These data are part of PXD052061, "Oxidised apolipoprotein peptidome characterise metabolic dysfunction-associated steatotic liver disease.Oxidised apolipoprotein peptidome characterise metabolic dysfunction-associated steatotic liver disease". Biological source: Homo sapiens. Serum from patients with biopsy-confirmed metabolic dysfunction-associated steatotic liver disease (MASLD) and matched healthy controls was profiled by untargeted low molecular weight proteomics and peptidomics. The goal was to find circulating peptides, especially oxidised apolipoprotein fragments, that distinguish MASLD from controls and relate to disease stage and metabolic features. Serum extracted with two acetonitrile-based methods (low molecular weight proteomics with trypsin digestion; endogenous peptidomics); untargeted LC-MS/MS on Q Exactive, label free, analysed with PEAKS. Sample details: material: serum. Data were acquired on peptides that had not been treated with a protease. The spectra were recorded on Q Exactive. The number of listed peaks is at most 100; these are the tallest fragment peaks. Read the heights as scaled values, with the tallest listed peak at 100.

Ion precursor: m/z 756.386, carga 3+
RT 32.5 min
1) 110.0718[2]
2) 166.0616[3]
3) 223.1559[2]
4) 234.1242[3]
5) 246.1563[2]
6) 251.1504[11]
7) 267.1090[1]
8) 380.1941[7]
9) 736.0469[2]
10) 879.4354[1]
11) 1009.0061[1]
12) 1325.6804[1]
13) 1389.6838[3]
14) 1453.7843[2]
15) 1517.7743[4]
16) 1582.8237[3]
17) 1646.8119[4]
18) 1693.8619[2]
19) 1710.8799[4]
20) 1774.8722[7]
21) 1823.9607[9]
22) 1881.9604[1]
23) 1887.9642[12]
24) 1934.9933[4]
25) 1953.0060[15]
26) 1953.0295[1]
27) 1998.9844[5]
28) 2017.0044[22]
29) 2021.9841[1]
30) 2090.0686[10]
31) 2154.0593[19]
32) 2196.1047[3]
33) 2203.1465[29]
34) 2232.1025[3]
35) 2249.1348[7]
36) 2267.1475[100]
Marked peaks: prec at 2267.1475 | y(17) at 2017.0044 | y(18) at 2154.0593 | y(17)-CH4SO at 1953.0060 | y(16) at 1887.9642 | b(2) at 251.1504 | y(18)-CH4SO at 2090.0686 | y(16)-CH4SO at 1823.9607 | y(15) at 1774.8722 | b(3) at 380.1941 | y(17)-H2O at 1998.9844 | y(15)-CH4SO at 1710.8799 | y(14) at 1646.8119 | y(13) at 1517.7743 | y(14)-CH4SO at 1582.8237 | y(12) at 1389.6838 | imm. H at 110.0718 | a(2) at 223.1559 | y(13)-CH4SO at 1453.7843 | y(2) at 246.1563 | y(12)-CH4SO at 1325.6804 | y(17)^2 at 1009.0061 | y(15)-NH3^2 at 879.4354 | b(17) at 2021.9841
Likeliest peptide: LHELQEKLSPLGEEM(ox)RDRA (90%)
Modified residues: oxidation on M15; Molecular formula: C95H159N29O33S; Calculated mass: 2266.1376 Da; Share of listed intensity explained: 81%; Cleavages seen: 8 of 18; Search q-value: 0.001; Source protein: Apolipoprotein A-I (APOA1, P02647); Taxon: Homo sapiens; Neutral mass: 2266.136 Da; Stretches of unproven order: L8-D17, R18-A19